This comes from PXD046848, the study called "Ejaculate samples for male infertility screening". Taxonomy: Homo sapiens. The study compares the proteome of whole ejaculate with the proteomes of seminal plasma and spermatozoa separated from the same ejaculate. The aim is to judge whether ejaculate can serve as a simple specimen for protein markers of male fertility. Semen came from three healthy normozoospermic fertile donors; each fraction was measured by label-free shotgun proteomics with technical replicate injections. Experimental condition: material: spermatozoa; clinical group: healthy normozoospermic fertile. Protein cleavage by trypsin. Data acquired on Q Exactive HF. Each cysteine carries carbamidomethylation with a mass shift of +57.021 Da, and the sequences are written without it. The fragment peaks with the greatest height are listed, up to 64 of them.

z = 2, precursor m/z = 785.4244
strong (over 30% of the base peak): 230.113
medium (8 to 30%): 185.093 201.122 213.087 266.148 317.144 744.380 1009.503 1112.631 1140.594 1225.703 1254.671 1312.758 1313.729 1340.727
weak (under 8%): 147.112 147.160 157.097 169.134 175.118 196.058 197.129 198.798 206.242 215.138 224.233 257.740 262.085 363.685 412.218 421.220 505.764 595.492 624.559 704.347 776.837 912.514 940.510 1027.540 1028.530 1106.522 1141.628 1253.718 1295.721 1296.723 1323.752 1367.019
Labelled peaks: y2 +PN 230.113; y3 +S 317.144; b6 744.380; b7²⁺ +P 421.220; b8 +V 940.510; b9 +S 1027.540; b11 +IL 1253.718; b12 +S 1340.727; y2-NH3 213.087; y4-H2O 412.218; b9-NH3²⁺ 505.764; a11 1225.703; int SP-CO 157.097; int PV-CO 169.134; int SP 185.093; int PV 197.129; int SI 201.122
Top hit: RVLCSQPVSILSPN
Probability: 90%
Other candidates: none in contention
Modified residues: only the fixed ones; Formula: C67H116N20O21S; Monoisotopic mass: 1568.8345 Da; Error: -0.1 ppm; Share of listed intensity explained: 60%; Bonds covered: 6 of 13; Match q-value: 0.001; Species: Homo sapiens; Measured neutral mass: 1568.834 Da